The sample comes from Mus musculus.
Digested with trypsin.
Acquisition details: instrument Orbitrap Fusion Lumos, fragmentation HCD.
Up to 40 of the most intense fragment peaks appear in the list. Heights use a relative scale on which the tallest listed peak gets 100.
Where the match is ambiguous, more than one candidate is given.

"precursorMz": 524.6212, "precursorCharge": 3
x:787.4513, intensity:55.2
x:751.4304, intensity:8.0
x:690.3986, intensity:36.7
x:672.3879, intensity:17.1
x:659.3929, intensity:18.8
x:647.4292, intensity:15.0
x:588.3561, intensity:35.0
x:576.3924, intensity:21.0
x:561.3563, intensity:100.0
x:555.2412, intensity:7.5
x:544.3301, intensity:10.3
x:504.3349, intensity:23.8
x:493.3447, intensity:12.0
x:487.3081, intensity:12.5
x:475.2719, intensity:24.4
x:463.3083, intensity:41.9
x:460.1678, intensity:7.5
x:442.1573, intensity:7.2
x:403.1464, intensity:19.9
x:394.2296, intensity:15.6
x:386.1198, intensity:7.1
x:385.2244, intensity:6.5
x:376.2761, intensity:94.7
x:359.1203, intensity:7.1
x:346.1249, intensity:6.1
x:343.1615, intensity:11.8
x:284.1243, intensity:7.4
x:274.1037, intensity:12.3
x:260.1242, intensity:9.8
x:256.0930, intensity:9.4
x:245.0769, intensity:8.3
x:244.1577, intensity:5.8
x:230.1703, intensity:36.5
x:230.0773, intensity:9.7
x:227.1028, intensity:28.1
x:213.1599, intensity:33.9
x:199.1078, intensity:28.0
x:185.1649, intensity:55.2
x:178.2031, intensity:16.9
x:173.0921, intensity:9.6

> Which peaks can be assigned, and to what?
376.2761 = y(1)+ +K[TMT6plex]; 504.3349 = y(2)+ +Q; 561.3563 = y(3)+ +G; 690.3986 = y(4)+ +E; 787.4513 = y(5)+ +P; 394.2296 = y(5)++; 213.1599 = b(2)+ +VL; 487.3081 = y(2)-NH3+; 244.1577 = y(2)-NH3++; 544.3301 = y(3)-NH3+; 672.3879 = y(4)-H2O+; 385.2244 = y(5)-H2O++; 185.1649 = a(2)+; 199.1078 = internal-TP; 227.1028 = internal-PE; 230.0773 = internal-GGD; 245.0769 = internal-DE; 284.1243 = internal-PEG; 343.1615 = internal-IGGD; 346.1249 = internal-DET; 359.1203 = internal-GGDE; 403.1464 = internal-GDET; 230.1703 = whole tag

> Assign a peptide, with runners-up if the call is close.
VLIGGDETPEGQK[TMT6plex] (near certain)

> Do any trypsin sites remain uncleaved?
No, none.